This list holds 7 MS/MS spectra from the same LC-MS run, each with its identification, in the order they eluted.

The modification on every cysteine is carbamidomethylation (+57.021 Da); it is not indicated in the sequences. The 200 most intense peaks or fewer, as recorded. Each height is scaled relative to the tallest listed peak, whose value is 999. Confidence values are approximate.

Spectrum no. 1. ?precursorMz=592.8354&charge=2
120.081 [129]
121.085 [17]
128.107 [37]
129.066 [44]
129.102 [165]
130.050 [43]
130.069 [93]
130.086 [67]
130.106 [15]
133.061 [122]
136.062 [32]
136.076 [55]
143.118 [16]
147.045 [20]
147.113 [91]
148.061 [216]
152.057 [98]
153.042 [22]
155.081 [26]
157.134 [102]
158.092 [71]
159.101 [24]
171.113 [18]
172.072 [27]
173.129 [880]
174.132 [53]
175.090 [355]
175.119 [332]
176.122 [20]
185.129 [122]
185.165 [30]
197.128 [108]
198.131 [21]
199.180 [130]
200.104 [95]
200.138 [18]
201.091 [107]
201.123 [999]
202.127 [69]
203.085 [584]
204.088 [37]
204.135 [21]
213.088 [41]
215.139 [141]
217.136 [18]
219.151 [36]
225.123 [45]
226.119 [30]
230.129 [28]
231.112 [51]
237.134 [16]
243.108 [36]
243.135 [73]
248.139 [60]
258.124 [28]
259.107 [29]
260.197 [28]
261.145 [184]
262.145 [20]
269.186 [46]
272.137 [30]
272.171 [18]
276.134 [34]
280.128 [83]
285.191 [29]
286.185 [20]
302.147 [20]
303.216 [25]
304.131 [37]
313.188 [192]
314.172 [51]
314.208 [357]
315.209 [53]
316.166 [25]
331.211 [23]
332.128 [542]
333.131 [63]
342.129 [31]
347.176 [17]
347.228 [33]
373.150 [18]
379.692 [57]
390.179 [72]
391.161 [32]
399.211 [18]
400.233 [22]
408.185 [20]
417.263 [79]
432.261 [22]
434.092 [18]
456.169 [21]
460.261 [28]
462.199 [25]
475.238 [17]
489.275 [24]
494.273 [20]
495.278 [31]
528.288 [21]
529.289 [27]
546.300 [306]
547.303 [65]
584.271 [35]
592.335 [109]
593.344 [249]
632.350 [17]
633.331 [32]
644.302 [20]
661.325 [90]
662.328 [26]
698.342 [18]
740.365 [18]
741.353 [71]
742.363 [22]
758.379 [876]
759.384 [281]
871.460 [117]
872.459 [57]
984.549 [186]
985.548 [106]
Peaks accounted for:
y1-NH3	158.09
a2	173.13
a2 isotope	174.13
y1	175.12
y1 isotope	176.12
b2	201.12
b2 isotope	202.13
internal-PD	213.09
y2-NH3	286.19
y2	303.22
b3	314.21
b3 isotope	315.21
internal-PDE	342.13
y6++	379.69
y3-NH3	400.23
y3	417.26
internal-PDEN	456.17
y4-H2O	528.29
y4	546.30
y4 isotope	547.30
internal-PDENK	584.27
y5-NH3	644.30
y5	661.33
y5 isotope	662.33
y6-H2O	740.37
y6-NH3	741.35
y6-NH3 isotope	742.36
y6	758.38
y6 isotope	759.38
y7	871.46
y7 isotope	872.46
y8	984.55
y8 isotope	985.55
Match: TVLIPDENKR, 99%

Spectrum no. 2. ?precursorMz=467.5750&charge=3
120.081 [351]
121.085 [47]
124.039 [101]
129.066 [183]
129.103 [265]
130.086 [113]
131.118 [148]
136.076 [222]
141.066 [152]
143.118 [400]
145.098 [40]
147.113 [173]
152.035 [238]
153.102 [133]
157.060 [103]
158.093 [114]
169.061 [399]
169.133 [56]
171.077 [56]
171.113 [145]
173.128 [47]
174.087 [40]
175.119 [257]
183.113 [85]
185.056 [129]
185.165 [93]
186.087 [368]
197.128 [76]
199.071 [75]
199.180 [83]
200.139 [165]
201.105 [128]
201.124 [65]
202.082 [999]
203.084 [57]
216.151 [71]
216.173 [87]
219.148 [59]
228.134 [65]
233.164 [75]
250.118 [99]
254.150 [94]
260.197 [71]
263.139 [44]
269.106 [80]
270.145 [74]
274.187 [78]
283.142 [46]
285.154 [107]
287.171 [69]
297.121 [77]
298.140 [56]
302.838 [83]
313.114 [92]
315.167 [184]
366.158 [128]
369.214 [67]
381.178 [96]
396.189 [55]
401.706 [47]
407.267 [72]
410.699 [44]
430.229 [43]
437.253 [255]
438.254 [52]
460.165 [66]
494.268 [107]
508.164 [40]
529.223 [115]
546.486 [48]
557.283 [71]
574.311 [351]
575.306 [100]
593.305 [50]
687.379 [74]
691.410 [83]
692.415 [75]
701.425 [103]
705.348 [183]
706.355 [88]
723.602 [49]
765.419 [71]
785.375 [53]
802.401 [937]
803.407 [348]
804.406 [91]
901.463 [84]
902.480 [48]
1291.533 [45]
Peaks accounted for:
immonium Y	136.08
a2	158.09
b2-NH3	169.06
y1	175.12
b2	186.09
y2	274.19
internal-SNL	315.17
internal-PMH	366.16
y6++	401.71
y3	437.25
y3 isotope	438.25
internal-PMHY	529.22
y4-NH3	557.28
y4	574.31
y5	705.35
y5 isotope	706.36
y6-NH3	785.38
y6	802.40
y6 isotope	803.41
y6 2nd isotope	804.41
y7	901.46
Match: GQSNLVPMHYVR, 99%

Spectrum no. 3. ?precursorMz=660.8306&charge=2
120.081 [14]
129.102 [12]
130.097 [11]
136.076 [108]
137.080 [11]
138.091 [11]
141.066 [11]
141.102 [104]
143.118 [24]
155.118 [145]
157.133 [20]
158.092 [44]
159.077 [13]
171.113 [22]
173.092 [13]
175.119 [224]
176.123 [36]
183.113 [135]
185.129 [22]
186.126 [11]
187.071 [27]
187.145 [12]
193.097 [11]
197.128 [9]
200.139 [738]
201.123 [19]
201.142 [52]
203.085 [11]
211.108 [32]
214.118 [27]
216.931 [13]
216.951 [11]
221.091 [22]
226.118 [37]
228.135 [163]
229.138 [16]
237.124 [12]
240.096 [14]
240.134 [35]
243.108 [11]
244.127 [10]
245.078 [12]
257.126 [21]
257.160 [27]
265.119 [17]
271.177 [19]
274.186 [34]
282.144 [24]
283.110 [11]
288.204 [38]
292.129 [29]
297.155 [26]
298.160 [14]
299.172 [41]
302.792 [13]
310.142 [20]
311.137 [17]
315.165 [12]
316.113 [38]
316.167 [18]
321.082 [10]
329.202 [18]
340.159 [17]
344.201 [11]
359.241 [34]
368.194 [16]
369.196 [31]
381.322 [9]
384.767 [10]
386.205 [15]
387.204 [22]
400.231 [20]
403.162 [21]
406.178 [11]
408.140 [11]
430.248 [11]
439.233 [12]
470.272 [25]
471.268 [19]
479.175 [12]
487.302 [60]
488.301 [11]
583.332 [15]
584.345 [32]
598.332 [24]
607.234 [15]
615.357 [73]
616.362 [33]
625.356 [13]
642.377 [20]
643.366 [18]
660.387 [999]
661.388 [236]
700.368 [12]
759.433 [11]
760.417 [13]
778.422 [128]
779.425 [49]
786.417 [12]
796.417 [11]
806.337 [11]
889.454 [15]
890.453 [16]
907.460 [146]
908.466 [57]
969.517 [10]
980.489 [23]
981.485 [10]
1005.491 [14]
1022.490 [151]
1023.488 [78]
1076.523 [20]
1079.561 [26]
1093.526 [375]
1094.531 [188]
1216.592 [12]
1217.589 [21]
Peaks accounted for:
immonium Y	136.08
immonium Y isotope	137.08
internal-IA-CO	157.13
y1-NH3	158.09
internal-AD-CO	159.08
y1	175.12
y1 isotope	176.12
internal-IA	185.13
internal-AD	187.07
a2	200.14
a2 isotope	201.14
b2-NH3	211.11
b2	228.14
b2 isotope	229.14
internal-DE	245.08
internal-QQ	257.13
a3	271.18
b3-NH3	282.14
y2	288.20
internal-YQ	292.13
b3	299.17
internal-ADE	316.11
y3	359.24
internal-DEY	408.14
y4-NH3	470.27
internal-ADEY	479.18
y4	487.30
y4 isotope	488.30
y5-NH3	598.33
y5	615.36
y5 isotope	616.36
y6	778.42
y6 isotope	779.43
y7-H2O	889.45
y7-H2O isotope	890.45
y7	907.46
y7 isotope	908.47
y8	1022.49
y8 isotope	1023.49
y9	1093.53
y9 isotope	1094.53
Match: NIADEYQQALR, 99%

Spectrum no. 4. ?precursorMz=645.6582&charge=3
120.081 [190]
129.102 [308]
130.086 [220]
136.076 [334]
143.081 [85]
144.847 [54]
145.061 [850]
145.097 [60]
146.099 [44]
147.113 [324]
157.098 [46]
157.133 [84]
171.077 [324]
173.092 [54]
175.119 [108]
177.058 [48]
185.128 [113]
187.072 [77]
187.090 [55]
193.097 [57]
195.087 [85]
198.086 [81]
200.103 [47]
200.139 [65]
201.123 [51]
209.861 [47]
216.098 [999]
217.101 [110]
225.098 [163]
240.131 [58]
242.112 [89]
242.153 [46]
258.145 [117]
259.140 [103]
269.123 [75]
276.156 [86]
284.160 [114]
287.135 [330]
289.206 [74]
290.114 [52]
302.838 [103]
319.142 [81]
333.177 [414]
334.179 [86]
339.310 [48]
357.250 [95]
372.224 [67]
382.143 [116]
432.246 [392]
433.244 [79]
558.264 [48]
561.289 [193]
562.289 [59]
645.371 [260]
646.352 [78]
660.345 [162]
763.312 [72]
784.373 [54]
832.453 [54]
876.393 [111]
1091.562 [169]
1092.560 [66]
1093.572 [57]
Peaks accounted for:
immonium F	120.08
y1-H2O	129.10
y1-NH3	130.09
immonium Y	136.08
internal-AA	143.08
b2	145.06
y1	147.11
internal-VG	157.10
internal-AL-CO	157.13
internal-AL	185.13
internal-GE	187.07
internal-HG	195.09
b3-H2O	198.09
internal-GAA	200.10
b3	216.10
b3 isotope	217.10
internal-SH	225.10
y2-H2O	258.15
a4	259.14
b4-H2O	269.12
y2	276.16
b4	287.14
internal-GFN	319.14
y3	333.18
internal-LGY	334.18
y4	432.25
y5	561.29
y5 isotope	562.29
Match: SGAALGYSHGFNIVEVGEK, 99%

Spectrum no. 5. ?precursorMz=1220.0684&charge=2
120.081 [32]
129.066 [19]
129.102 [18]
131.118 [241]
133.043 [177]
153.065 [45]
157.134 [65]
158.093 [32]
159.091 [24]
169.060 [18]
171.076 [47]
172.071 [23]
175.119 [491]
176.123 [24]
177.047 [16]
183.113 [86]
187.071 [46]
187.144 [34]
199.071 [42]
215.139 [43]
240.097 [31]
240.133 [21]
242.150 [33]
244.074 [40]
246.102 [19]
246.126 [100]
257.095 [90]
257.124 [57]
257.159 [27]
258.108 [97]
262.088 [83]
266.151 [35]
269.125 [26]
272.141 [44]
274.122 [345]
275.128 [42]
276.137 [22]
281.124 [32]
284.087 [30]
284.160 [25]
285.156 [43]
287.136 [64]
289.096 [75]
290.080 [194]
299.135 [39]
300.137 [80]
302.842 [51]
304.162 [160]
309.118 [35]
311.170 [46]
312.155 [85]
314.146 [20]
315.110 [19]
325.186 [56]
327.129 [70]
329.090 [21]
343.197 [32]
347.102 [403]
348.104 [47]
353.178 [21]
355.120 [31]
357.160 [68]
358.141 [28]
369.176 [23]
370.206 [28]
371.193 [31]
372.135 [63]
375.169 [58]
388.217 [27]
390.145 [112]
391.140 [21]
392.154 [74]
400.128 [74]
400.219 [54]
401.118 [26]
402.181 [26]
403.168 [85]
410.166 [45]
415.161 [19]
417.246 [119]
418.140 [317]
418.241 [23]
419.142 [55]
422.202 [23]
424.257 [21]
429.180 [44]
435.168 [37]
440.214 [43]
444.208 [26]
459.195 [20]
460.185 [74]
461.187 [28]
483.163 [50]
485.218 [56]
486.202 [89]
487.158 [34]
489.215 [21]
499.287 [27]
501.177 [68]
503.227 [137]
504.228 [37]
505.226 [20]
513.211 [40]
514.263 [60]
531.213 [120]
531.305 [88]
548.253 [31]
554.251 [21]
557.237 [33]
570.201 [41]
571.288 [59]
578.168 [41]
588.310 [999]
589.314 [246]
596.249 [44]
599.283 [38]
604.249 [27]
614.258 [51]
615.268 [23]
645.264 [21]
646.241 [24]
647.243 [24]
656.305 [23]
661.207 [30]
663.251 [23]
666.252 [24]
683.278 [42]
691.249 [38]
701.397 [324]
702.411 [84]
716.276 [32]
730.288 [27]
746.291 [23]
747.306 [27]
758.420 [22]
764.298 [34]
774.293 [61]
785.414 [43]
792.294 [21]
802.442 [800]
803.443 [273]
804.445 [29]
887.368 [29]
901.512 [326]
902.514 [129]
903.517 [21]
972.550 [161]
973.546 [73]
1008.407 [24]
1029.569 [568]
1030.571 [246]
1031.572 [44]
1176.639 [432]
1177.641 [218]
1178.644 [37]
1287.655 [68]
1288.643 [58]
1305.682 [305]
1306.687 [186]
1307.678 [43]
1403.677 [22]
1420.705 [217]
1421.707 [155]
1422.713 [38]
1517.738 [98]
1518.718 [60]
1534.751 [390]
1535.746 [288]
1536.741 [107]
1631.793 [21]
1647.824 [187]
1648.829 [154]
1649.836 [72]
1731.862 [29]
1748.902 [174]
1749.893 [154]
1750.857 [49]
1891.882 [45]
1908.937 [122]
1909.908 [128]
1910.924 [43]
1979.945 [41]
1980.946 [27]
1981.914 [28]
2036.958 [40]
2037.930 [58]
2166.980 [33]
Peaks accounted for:
immonium F	120.08
internal-GA	129.07
immonium C(cam)	133.04
y1-NH3	158.09
internal-EG-H2O	169.06
internal-GN	172.07
y1	175.12
y1 isotope	176.12
internal-EG	187.07
internal-TL-CO	187.14
internal-TL	215.14
internal-EGA-H2O	240.10
internal-CT-H2O	244.07
a2	246.13
internal-EGA	258.11
internal-CT	262.09
b2	274.12
b2 isotope	275.13
internal-FGA	276.14
internal-IGN	285.16
y2-NH3	287.14
internal-GAC	289.10
internal-CE	290.08
y2	304.16
internal-CEG-H2O	329.09
internal-CEG	347.10
internal-CEG isotope	348.10
a3	375.17
internal-GACT	390.15
y3-NH3	400.22
b3	403.17
y3	417.25
internal-CEGA	418.14
internal-CEGA isotope	419.14
internal-TLND	444.21
b4	460.19
b4 isotope	461.19
internal-CTLN	489.22
b5-H2O	513.21
y4-NH3	514.26
y5-NH3	571.29
y5	588.31
y5 isotope	589.31
b6	691.25
y6	701.40
b7-H2O	774.29
y7-NH3	785.41
b7	792.29
y7	802.44
y7 isotope	803.44
y7 2nd isotope	804.45
b8-H2O	887.37
y8	901.51
y8 isotope	902.51
y8 2nd isotope	903.52
y9	972.55
y9 isotope	973.55
y10	1029.57
y10 isotope	1030.57
y10 2nd isotope	1031.57
y11	1176.64
y11 isotope	1177.64
y11 2nd isotope	1178.64
y12-NH3	1288.64
y12	1305.68
y12 isotope	1306.69
y13-NH3	1403.68
y13	1420.71
y13 isotope	1421.71
y13 2nd isotope	1422.71
y14-NH3	1517.74
y14	1534.75
y14 isotope	1535.75
y14 2nd isotope	1536.74
y15	1647.82
y15 isotope	1648.83
y15 2nd isotope	1649.84
y16-NH3	1731.86
y17-NH3	1891.88
y18	1979.95
y18 isotope	1980.95
y19	2036.96
Match: LCEGACTLNDEFGAVTIGNIER, 99%

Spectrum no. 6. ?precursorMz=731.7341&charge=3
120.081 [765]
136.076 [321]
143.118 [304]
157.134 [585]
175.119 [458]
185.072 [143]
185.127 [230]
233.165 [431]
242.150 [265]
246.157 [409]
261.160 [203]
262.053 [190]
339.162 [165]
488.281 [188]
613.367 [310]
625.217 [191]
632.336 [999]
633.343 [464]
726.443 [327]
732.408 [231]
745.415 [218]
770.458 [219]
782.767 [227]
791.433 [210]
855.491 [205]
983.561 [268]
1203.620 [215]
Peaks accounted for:
a2	157.13
y1	175.12
b2	185.13
b3	242.15
y2	246.16
y4	488.28
y6	632.34
y6 isotope	633.34
y7	745.42
b8	791.43
Match: ALGIAEHVTLELNSIGSLEAR, 90%

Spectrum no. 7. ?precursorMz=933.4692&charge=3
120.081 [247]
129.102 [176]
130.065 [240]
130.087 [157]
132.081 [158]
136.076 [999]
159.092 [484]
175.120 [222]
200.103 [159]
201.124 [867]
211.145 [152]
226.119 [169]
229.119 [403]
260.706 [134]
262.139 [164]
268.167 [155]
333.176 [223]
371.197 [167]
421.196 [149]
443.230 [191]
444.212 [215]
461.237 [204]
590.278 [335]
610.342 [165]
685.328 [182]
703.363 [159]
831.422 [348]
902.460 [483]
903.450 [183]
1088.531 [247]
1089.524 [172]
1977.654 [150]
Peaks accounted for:
y1-H2O	129.10
y1-NH3	130.09
immonium Y	136.08
immonium W	159.09
internal-QA	200.10
a2	201.12
b2	229.12
y2	262.14
y3	333.18
y4-H2O	443.23
y4-NH3	444.21
y4	461.24
y5	590.28
y6	703.36
y7	831.42
y8	902.46
y9	1088.53
Match: DIGSSYLLSDLQAAYLWAQLEQADK, 90%

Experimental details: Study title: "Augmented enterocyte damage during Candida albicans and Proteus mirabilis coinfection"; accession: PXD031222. Species in the dataset: Candida albicans and Proteus mirabilis HI4320. Pellets were bead-beaten in SDS lysis buffer; supernatants were concentrated on C4 SPE. Proteins were reduced, alkylated, acetone-precipitated and digested with trypsin/LysC. Nano-LC on a 50 cm C18 column, positive ESI, Q Exactive HF data-dependent Top15 HCD, label-free. Conditions of this sample: strain: HI4320; medium: KBM cell culture medium; treatment: none (unconditioned medium); time: 5 h. The digesting enzyme was trypsin. Analysis was carried out on Q Exactive HF.